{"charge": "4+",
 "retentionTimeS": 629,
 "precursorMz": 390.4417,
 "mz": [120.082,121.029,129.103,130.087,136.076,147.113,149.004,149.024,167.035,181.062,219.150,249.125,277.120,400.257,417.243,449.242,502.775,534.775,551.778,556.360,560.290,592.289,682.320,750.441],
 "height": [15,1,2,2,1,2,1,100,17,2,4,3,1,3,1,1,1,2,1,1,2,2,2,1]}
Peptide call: VFEDGNM[+15.9949]GHRPGVK [99%]
PTMs: oxidation on M7
Calculated monoisotopic mass: 1557.7358 Da
Precursor error: +1.2 ppm
Bond coverage: 7 of 13
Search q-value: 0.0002
Source protein: Glutamine synthetase (THSYN_00045, A0A2K8U1V3)
Protein positions: 162-175
Species: Candidatus Thiodictyon
Order not shown by the fragments: V1-E3, G5-N6, G8-H9, P11-V13
Ions assigned:
147.113  y(1)
400.257  y(4)
556.360  y(5)
750.441  y(7)
449.242  y(8)^2
534.775  y(10)^2
592.289  y(11)^2
129.103  y(1)-H2O
130.087  y(1)-NH3
417.243  y(8)-CH4SO^2
502.775  y(10)-CH4SO^2
560.290  y(11)-CH4SO^2
219.150  a(2)
120.082  Imm-F

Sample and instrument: In terms of species, the sample is from Candidatus Thiodictyon syntrophicum str. Cad16. The sample: strain: Cad16T; genome: GCA_002813775.1; material: cells from in situ dialysis bag culture; medium: autotrophic Pfennig's medium II; setting: Lake Cadagno chemocline, in situ. The digest was prepared with trypsin. Instrument used: Q Exactive. Fragmentation used: HCD.